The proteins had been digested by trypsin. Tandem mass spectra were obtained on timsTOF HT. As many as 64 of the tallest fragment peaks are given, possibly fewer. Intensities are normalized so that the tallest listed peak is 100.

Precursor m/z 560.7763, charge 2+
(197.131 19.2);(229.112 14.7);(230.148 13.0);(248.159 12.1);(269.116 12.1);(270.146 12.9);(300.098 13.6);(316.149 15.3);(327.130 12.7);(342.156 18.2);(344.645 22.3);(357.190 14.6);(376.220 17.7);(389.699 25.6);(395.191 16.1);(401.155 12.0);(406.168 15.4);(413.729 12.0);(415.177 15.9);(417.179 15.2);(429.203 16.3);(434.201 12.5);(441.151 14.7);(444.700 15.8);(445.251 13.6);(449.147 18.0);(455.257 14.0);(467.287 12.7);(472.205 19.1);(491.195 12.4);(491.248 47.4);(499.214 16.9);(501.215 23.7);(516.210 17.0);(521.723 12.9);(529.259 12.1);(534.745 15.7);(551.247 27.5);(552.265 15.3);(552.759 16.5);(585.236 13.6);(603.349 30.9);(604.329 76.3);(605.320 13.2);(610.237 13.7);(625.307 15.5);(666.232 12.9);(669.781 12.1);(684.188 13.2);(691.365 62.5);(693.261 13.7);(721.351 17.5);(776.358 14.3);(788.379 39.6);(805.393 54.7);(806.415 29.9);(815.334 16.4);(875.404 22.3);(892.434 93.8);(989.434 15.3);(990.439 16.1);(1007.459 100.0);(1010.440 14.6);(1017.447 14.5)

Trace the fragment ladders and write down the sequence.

Precursor neutral mass is 1119.538 Da (m/z 560.7763, charge state 2+).

y-ion series, C-terminus onward, starting at 19.018 (water plus a proton):
y2 248.159: +229.141 = a gap consistent with K + T
y ion 376.220: +128.061 = a gap consistent with Q, or A + G
y ion 491.248: +115.028 = D
y ion 604.329: +113.081 = L/I
y ion 691.365: +87.036 = S
y ion 805.393: +114.028 = N
y ion 892.434: +87.041 = S
y ion 1007.459: +115.025 = D
What remains between the final y ion and the whole peptide (MH+)? 113.09 = L/I

The steps fix LDSNSLD[128.061 Da][229.141 Da], where a mass stands for residues that they leave open. Leu and Ile weigh the same, so both are written L.

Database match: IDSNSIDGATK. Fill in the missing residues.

GA accounts for the 128.061 gap (calc. 128.059).
TK accounts for the 229.141 gap (calc. 229.143).
The whole peptide comes to 1119.541 Da, against 1119.538 measured.

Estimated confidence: almost certain, 99%
Assigned peaks: y2 248.159, y4 376.220, y5 491.248, y6 604.329, y7 691.365, y8 805.393, y9 892.434, y10 1007.459, b3 316.149, y2-H2O 230.148, y8-NH3 788.379, y9-NH3 875.404, y10-H2O 989.434, y10-NH3 990.439, b5-H2O 499.214, precursor-NH3++ 552.265